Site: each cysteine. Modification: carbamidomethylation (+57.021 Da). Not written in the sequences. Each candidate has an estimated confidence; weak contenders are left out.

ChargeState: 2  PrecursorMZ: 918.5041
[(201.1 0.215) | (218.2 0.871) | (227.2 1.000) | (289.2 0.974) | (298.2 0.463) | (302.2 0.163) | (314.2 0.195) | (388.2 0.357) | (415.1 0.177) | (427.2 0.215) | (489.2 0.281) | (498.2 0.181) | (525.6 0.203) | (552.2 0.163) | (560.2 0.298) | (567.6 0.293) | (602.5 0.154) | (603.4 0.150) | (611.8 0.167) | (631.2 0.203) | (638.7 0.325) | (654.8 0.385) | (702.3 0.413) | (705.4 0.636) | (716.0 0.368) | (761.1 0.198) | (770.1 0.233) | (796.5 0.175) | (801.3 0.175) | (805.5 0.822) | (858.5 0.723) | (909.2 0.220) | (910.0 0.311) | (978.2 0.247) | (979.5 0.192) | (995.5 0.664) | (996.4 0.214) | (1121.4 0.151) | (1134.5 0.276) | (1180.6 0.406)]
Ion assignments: y2-NH3 (201.1), y2 (218.2), b2 (227.2), y3 (289.2), b3 (298.2), y4 (388.2), b4 (427.2), y5 (489.2), y11++ (498.2), y6 (560.2), y7 (631.2), b14++ (638.7), y15++ (654.8), y8 (702.3), y16++ (705.4), y17-H2O++ (761.1), y17++ (770.1), y18-H2O++ (796.5), y9 (801.3), y18++ (805.5), y10 (858.5), y11 (995.5), y11 M+1 (996.4), b12 (1134.5), y13 (1180.6)
Top candidate: IIAETGAGQHGVAAATVAAK - 99%
Molecular formula: C79H134N24O26; Calculated monoisotopic mass: 1834.9901 Da; Mass error: +1.9 ppm; Explained intensity: 77%; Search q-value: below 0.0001; Protein: Tryptophan synthase beta chain (trpB, P07600); Organism: Bacillus subtilis; Precursor neutral mass: 1834.994 Da; Residues the ladder does not order: G6-A7, G8-Q9, A19-K20

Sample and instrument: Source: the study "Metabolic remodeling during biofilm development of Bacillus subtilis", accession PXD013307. Sample from Bacillus subtilis subsp. subtilis NCIB 3610 = ATCC 6051 = DSM 10. Sample details: strain: NCIB 3610; material: pellicle biofilm cells; time: 28 h. The protein sample was treated with trypsin for digestion. Peptides were fragmented with HCD. Expect fragment mass errors of up to 0.5 m/z.